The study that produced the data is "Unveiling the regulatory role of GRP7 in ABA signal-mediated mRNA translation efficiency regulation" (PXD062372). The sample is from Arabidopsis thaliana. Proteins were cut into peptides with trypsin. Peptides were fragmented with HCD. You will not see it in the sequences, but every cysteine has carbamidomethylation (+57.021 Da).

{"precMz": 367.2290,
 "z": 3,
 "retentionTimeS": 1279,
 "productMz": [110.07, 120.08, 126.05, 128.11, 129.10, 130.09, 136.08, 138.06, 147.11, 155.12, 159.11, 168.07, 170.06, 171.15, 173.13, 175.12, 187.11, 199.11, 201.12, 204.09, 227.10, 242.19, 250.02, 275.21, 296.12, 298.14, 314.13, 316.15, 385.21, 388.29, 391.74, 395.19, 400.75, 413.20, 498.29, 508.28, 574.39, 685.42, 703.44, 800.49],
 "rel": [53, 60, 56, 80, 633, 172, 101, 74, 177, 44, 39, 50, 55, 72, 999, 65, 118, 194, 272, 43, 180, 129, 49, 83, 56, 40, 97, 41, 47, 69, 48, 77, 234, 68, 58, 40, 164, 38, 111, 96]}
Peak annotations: {"147.11": "y1 +K", "275.21": "y2 +K", "388.29": "y3 +L", "574.39": "y5 +SV", "703.44": "y6 +E", "800.49": "y7 +P", "400.75": "y7^2+", "201.12": "b2 +TV", "129.10": "y1-H2O", "130.09": "y1-NH3", "685.42": "y6-H2O", "391.74": "y7-H2O^2+", "508.28": "b5-H2O", "173.13": "a2", "159.11": "int SV-CO", "187.11": "int SV", "199.11": "int PE-CO", "227.10": "int PE", "242.19": "int LK", "296.12": "int PES-H2O", "298.14": "int ESV-H2O", "314.13": "int PES", "316.15": "int ESV", "413.20": "int VPES"}
Interpretation: TVVPESVLKK (99%)
Mods: none
Monoisotopic mass: 1098.6649 Da
Intensity explained: 81%
Stretches of unproven order: T1-V2, S6-V7